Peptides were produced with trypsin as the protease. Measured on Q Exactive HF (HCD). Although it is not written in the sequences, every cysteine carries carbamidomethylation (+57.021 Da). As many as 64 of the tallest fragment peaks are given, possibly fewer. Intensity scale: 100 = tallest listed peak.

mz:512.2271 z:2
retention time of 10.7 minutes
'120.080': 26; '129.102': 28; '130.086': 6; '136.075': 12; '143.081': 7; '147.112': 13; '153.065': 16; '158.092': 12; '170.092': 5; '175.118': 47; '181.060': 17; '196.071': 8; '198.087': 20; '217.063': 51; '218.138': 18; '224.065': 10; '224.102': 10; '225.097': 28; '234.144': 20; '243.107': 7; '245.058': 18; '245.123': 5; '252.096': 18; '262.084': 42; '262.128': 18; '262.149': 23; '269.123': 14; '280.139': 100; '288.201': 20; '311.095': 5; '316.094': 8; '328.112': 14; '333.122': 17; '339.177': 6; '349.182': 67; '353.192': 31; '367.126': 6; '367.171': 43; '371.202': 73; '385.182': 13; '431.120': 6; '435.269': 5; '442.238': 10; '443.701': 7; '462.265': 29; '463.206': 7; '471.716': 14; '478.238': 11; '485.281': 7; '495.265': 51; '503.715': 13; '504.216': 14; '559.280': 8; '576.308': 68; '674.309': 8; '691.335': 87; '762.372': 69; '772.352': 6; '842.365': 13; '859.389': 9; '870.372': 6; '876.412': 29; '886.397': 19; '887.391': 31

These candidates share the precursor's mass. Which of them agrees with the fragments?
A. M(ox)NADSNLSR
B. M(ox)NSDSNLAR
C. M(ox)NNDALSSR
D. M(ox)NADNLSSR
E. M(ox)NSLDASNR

Best fit: D
Matched b and y ions stand at 8 for A, 4 for B, 7 for C, 10 for D and 4 for E.

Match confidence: 0.99
Interpreted peaks:
* 175.118 = y1
* 262.149 = y2
* 349.182 = y3
* 462.265 = y4
* 576.308 = y5
* 691.335 = y6
* 762.372 = y7
* 876.412 = y8
* 262.084 = b2
* 333.122 = b3
* 158.092 = y1-NH3
* 245.123 = y2-NH3
* 559.280 = y5-NH3
* 674.309 = y6-NH3
* 859.389 = y8-NH3
* 198.087 = b2-CH4SO
* 245.058 = b2-NH3
* 269.123 = b3-CH4SO
* 316.094 = b3-NH3
* 431.120 = b4-NH3
* 503.715 = precursor-NH3++
* 504.216 = precursor-NH3++ isotope